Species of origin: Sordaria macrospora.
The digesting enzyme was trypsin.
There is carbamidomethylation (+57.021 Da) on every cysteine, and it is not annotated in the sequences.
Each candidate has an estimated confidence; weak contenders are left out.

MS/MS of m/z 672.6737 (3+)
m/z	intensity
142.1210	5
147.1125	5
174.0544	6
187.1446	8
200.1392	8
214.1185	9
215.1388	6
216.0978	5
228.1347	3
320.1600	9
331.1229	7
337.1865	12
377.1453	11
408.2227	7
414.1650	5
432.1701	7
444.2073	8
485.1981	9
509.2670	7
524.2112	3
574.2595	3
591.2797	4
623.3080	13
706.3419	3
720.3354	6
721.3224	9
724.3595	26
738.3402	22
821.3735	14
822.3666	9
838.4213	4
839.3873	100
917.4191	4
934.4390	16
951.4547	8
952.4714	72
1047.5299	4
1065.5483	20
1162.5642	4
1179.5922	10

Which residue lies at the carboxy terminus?
That is lysine (K).

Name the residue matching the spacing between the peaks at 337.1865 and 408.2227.
Between the peaks lies a gap of 71.0362, matching alanine (A), for which the residue mass is 71.0371.

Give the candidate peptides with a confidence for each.
- LTNDFFVNLLDTNTAW[Trp->Kynurenin]K 0.90

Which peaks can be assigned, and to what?
mz,ion
147.1125,y1
187.1446,a2
200.1392,int. NL-CO
214.1185,int. VN
215.1388,b2
216.0978,int. TN
228.1347,int. NL
320.1600,y2-NH3
331.1229,int. TND
337.1865,y2
377.1453,int. NDF
408.2227,y3
432.1701,int. DTNT
444.2073,b4
509.2670,y4
524.2112,int. NDFF
591.2797,b5
623.3080,y5
706.3419,y6-H2O
720.3354,b6-H2O
721.3224,b6-NH3
724.3595,y6
738.3402,b6
821.3735,y7-H2O
822.3666,y7-NH3
839.3873,y7
951.4547,b8
952.4714,y8
1065.5483,y9
1162.5642,y10-NH3
1179.5922,y10